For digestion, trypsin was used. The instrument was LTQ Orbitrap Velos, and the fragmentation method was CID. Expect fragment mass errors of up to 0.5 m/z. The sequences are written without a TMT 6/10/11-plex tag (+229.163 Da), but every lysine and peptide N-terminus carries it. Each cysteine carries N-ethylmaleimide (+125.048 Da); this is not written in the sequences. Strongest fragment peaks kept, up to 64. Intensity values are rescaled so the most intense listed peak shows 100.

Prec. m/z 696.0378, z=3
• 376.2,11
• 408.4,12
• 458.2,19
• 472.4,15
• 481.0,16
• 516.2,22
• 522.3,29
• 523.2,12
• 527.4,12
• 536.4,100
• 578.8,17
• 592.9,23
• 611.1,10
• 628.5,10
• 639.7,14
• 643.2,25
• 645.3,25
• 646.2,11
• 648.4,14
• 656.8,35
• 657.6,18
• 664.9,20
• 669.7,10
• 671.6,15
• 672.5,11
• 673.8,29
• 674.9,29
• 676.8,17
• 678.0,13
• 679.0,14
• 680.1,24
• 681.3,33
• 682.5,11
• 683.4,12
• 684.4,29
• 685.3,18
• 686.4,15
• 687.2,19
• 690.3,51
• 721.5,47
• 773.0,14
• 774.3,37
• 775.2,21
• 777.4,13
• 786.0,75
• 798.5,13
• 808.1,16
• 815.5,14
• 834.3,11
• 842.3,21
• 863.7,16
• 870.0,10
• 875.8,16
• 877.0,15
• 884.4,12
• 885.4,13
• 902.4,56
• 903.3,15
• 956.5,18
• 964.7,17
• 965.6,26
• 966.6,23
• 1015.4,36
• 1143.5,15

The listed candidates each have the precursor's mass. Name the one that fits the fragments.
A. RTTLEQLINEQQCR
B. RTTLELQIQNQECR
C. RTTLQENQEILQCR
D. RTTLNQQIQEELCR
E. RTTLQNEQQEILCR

D (RTTLNQQIQEELCR). b and y ions that find a matching peak: 7 for A, 11 for B, 5 for C, 16 for D and 8 for E.

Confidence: almost certain
Matched peaks: {"b5^2": 408.4, "b6^2": 472.4, "y3": 516.2, "b7-18^2": 527.4, "b7^2": 536.4, "b8^2": 592.9, "y4": 645.3, "y4 13C": 646.2, "b9^2": 656.8, "b4-18": 683.4, "b4-17 or y10-18^2": 684.4, "parent-18^3": 690.3, "b10^2": 721.5, "y5": 774.3, "y5 13C": 775.2, "b11^2": 786.0, "b5-17": 798.5, "b5": 815.5, "y6-18": 884.4, "y6-17": 885.4, "y6": 902.4, "y6 13C": 903.3, "b13^2": 956.5, "y7": 1015.4, "y8": 1143.5}